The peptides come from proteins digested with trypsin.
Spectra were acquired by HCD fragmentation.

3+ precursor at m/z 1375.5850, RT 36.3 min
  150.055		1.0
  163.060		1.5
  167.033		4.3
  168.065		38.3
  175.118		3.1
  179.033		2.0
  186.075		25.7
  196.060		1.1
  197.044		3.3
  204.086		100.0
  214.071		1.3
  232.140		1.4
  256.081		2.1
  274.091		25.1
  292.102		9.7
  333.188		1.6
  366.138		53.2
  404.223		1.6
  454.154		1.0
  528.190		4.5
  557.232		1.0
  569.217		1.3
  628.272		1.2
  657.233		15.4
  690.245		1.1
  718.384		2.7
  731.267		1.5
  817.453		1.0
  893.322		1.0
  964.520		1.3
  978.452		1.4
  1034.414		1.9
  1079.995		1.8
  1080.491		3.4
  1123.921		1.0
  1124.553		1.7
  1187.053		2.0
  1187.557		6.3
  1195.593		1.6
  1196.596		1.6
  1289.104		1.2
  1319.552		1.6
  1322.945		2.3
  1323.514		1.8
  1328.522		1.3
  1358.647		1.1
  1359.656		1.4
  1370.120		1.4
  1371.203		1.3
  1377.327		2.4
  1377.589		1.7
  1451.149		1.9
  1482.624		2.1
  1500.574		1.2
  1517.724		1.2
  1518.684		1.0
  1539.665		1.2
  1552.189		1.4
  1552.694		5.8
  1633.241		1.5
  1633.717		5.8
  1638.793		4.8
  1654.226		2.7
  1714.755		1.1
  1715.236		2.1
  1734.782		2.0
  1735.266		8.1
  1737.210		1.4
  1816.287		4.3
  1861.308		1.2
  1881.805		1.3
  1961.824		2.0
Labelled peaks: none
Leading candidate: none found